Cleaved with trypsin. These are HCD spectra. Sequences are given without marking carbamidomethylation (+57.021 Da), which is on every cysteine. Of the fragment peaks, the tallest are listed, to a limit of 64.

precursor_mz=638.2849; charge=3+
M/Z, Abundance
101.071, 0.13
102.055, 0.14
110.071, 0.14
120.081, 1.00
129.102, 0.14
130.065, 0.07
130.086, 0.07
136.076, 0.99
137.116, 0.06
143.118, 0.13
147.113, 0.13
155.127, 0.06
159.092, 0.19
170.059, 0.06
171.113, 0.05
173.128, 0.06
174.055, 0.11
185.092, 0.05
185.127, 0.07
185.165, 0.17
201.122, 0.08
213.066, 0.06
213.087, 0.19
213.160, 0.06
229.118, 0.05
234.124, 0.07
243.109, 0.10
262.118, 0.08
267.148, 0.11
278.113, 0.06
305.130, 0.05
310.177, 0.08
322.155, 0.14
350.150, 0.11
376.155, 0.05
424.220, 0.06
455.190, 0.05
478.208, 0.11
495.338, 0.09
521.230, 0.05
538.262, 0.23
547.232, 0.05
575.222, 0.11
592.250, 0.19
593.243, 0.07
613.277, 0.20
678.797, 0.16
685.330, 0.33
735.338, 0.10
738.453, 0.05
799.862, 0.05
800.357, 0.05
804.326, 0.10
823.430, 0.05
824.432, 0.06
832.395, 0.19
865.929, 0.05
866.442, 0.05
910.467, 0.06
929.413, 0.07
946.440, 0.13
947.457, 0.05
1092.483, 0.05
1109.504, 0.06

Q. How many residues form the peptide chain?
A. Peptide length = 14 residues.

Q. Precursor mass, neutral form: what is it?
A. In daltons, 1911.833, from (m/z − 1.00728) × 3.

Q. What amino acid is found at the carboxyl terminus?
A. Lysine, symbol K.

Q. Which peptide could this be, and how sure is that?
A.
  WYQNPDYNFFNNYK (very high)

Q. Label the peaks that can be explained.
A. y1 147.113, y2 310.177, y3 424.220, y4 538.262, y5 685.330, y6 832.395, y7 946.440, y8 1109.504, b2 350.150, b3 478.208, b4 592.250, b6 804.326, y1-H2O 129.102, y1-NH3 130.086, y4-NH3 521.230, y7-NH3 929.413, y8-NH3 1092.483, b4-NH3 575.222, a2 322.155, int PD-CO 185.092, int PD 213.087, int NF-CO 234.124, int QN 243.109, int NF 262.118, int YN 278.113, int QNPD 455.190, imm. Q 101.071, imm. F 120.081, imm. Y 136.076, imm. W 159.092

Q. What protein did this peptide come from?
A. Beta-galactoside alpha-2,6-sialyltransferase 1 (ST6GAL1, P15907), residues 269 to 282.

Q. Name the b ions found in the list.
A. b2, b3, b4 and b6.

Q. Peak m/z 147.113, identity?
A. m/z: 147.113 | Ion: y1 | Description: the last residue (K), charge 1+